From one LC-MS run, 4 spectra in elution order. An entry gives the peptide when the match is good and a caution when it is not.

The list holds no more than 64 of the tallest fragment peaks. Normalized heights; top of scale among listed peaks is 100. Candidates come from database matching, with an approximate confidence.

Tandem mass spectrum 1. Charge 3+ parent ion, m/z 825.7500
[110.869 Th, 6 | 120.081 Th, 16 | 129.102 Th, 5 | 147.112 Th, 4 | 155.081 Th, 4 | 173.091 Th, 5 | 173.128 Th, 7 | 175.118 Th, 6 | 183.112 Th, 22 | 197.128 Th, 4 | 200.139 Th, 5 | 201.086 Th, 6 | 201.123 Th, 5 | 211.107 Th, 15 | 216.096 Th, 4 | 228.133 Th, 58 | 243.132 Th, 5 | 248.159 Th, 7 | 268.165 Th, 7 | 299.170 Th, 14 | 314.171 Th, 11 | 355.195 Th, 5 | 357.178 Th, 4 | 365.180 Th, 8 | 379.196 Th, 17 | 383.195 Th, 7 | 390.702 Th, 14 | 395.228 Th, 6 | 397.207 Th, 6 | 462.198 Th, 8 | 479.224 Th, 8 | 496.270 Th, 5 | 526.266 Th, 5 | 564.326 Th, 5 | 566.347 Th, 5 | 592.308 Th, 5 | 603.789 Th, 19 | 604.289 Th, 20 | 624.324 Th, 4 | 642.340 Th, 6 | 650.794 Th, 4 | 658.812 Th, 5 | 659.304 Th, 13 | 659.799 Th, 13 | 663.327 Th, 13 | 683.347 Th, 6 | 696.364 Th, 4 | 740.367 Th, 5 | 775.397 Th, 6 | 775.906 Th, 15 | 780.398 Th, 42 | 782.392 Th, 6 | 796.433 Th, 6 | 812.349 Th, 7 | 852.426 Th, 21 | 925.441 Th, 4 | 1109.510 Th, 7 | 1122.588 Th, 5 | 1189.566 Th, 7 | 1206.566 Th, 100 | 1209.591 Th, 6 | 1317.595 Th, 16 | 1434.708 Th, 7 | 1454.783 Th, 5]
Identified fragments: y1+ (147.112), y2+ (248.159), y3+ (395.228), y4+ (526.266), y5+ (663.327), y9+ (1109.510), y10+ (1206.566), y10++ (603.789), b2+ (228.133), b3+ (299.170), y1-H2O+ (129.102), y11-NH3+ (1317.595), y11-H2O++ (658.812), y11-NH3++ (659.304), b2-NH3+ (211.107), b4-NH3+ (383.195), a2+ (200.139), int PG (155.081), int AT (173.091), int TV-CO (173.128), int TV-H2O (183.112), int TV (201.123), int TN (216.096), int IE (243.132), int ELA (314.171), imm. F (120.081), y10++ M+1 (604.289)
Proposed sequence: LNATNIELATVQPGQNFHMFTK picked at isotope +1 (0.85)
PTMs: none
Molecular formula: C110H172N30O33S

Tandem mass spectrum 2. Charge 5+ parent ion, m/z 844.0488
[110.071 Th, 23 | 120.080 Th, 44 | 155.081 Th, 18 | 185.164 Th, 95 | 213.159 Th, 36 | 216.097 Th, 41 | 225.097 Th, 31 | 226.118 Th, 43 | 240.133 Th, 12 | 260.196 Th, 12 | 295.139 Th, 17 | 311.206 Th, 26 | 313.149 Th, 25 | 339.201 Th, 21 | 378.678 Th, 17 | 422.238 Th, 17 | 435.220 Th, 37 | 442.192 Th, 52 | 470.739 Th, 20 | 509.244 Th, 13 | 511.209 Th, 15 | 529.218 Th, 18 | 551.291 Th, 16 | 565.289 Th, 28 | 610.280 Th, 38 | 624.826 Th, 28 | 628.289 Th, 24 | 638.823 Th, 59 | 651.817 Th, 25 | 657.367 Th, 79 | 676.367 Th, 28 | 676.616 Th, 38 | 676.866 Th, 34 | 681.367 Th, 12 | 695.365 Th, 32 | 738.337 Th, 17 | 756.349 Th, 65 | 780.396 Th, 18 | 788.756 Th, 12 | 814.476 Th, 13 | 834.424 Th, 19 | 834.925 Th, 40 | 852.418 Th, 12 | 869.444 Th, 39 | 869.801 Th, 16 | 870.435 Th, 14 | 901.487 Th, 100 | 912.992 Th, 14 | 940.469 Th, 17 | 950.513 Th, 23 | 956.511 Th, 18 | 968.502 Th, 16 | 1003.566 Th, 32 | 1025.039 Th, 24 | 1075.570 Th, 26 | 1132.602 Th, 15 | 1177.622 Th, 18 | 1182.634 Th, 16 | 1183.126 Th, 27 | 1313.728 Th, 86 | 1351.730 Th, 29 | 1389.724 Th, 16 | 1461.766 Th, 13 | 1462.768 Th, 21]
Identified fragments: y2+ (260.196), y8+ (1003.566), y12+ (1313.728), y12++ (657.367), y17++ (912.992), y18++ (956.511), y19++ (1025.039), y20++ (1075.570), y22++ (1182.634), y22+++ (788.756), y26++ (1351.730), y26+++ (901.487), y27+++ (950.513), b2+ (213.159), b9+ (968.502), a2+ (185.164), int PGA (226.118), int PAA (240.133), int PSQ-H2O (295.139), int PSQ (313.149), int PGAI (339.201), int PSQE (442.192), int PSQESV (628.289), imm. H (110.071), imm. F (120.080), y22++ M+1 (1183.126)
Proposed sequence: VIPSQESVQLASQFPGAITLTHSGGHFIPAAAPQRQAYLK (0.90)
PTMs: none
Molecular formula: C191H299N53O55
Precursor mass error: -3.6 ppm

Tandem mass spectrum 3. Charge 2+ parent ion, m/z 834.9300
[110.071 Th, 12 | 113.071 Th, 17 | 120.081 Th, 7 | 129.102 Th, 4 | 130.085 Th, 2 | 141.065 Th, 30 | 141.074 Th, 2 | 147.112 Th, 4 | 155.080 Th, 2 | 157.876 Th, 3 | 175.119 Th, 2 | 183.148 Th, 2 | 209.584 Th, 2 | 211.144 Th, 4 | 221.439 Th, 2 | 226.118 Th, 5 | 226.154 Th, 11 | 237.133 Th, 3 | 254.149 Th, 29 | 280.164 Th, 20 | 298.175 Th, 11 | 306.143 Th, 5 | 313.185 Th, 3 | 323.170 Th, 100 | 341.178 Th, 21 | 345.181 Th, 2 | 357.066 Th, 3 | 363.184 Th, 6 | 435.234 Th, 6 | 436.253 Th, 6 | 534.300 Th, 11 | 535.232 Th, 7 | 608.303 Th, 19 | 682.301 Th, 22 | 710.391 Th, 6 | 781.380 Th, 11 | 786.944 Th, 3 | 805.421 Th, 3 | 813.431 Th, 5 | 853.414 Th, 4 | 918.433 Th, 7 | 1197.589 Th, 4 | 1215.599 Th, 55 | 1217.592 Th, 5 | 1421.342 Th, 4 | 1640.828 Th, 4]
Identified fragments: y1+ (147.112), y3+ (363.184), y5+ (535.232), y6+ (682.301), y7+ (781.380), y8+ (918.433), y11+ (1215.599), y11++ (608.303), b1+ (141.065), b2+ (254.149), b3+ (341.178), y1-H2O+ (129.102), y1-NH3+ (130.085), y3-H2O+ (345.181), y11-H2O+ (1197.589), b3-H2O+ (323.170), b4-H2O+ (436.253), a1+ (113.071), a2+ (226.154), a3+ (313.185), int LP-CO (183.148), int LP (211.144), int HV (237.133), int SLP-H2O (280.164), int SLP (298.175), int PSLH (435.234), int PSLHV (534.300), imm. H (110.071), imm. F (120.081)
Proposed sequence: (carb)-PLSLPSLHVFGDTDK (0.99)
PTMs: carbamylation on the N-terminus
Molecular formula: C75H117N19O24
Precursor mass error: -3.9 ppm

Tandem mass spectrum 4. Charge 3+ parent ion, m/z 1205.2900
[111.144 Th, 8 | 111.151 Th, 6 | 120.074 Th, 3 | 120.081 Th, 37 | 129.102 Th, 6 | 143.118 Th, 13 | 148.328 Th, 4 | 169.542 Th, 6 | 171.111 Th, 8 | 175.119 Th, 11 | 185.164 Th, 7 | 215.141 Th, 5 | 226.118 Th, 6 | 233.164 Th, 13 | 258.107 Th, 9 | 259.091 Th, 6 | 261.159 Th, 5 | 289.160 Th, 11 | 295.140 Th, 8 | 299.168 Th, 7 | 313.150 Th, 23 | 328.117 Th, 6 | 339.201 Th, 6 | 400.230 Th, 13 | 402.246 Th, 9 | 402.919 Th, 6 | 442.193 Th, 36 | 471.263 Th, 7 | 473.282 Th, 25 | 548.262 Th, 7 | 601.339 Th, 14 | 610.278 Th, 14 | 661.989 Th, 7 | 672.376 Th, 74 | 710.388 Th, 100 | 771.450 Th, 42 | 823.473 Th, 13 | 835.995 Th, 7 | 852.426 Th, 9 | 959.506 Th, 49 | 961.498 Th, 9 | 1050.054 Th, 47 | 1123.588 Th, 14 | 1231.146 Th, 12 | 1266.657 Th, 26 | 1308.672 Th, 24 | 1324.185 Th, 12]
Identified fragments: y1+ (175.119), y3+ (400.230), y4+ (471.263), y7+ (710.388), y8+ (823.473), y13+ (1308.672), y21++ (1050.054), y22++ (1123.588), y24++ (1231.146), y25++ (1266.657), a2+ (185.164), int PGA (226.118), int PGAI (339.201), imm. F (120.081)
Proposed sequence: VIPSQ(deam)ESVQLASQFPGAITLTHSGGHFIPAAAPQR (0.40); VIPSQESVQ(deam)LASQFPGAITLTHSGGHFIPAAAPQR (0.35); VIPSQESVQLASQFPGAITLTHSGGHFIPAAAPQR picked at isotope +1 (0.10)

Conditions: The sample is from Homo sapiens. Protein cleavage by trypsin. Method used for fragmentation: HCD.